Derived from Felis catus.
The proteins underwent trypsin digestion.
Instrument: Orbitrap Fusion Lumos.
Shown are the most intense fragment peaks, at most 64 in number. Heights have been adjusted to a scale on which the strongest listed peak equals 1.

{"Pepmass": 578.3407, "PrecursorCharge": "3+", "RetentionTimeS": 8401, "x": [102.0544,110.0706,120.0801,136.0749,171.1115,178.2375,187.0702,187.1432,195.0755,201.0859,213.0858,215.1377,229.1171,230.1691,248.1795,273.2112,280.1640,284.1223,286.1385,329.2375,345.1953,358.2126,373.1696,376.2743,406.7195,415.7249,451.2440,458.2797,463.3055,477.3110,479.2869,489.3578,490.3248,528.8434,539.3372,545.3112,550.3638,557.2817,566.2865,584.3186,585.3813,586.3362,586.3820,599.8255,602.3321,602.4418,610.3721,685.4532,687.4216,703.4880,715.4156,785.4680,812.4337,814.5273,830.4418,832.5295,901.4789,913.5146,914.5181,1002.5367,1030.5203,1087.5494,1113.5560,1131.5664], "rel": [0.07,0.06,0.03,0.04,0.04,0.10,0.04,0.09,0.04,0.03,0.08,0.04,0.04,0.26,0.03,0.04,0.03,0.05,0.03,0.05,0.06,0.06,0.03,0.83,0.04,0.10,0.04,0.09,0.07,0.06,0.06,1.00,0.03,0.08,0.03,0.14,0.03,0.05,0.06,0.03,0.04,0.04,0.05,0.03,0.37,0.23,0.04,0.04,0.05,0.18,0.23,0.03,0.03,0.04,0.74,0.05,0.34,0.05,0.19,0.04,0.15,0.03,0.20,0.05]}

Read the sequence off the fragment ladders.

At charge 3+, a precursor m/z of 578.3407 gives a neutral mass of 1732.000 Da.

With water plus a proton (19.018) as the starting point, the y ladder from the C-terminus reads:
y1 376.2743: +357.2565 = K(+229.16)
y2 489.3578: +113.0835 = L/I
y3 602.4418: +113.0840 = L/I
y4 703.4880: +101.0462 = T
y5 832.5295: +129.0415 = E
Whole peptide (MH+) minus the last y ion: 900.48 = a gap (residues unknown)

b ions read from the N-terminal end; the starting point is a proton (1.007):
b1 345.1953: +344.1880 = D with the terminal +229.16
b2 458.2797: +113.0844 = L/I
b3 545.3112: +87.0315 = S
b4 602.3321: +57.0209 = G
b5 715.4156: +113.0835 = L/I
b6 830.4418: +115.0262 = D
b7 901.4789: +71.0371 = A
b8 1030.5203: +129.0414 = E
b9 1131.5664: +101.0461 = T
MH+ - H2O - last b ion: 583.43 = a gap (residues unknown)

The matched peptide is [+229.1629]-DLSGLDAETLLK[+229.1629], calculated mass 1732.002 Da. The ladders do not distinguish L from I.

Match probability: 99%
Peak annotations: 489.3578 is y2 | 376.2743 is y1 | 830.4418 is b6 | 602.3321 is b4 | 901.4789 is b7 | 230.1691 is cleaved tag | 602.4418 is y3 | 715.4156 is b5 | 1113.5560 is b9-H2O | 703.4880 is y4 | 1030.5203 is b8 | 545.3112 is b3 | 187.1432 is TL-CO internal | 458.2797 is b2 | 102.0544 is E immonium | 345.1953 is b1 | 1131.5664 is b9 | 832.5295 is y5 | 687.4216 is a5 | 215.1377 is TL internal | 586.3362 is y9-NH3 2+ | 229.1171 is LD internal | 171.1115 is GL internal | 814.5273 is y5-H2O | 187.0702 is DA internal | 286.1385 is GLD internal | 584.3186 is b4-H2O | 201.0859 is AE internal | 373.1696 is SGLD internal | 812.4337 is b6-H2O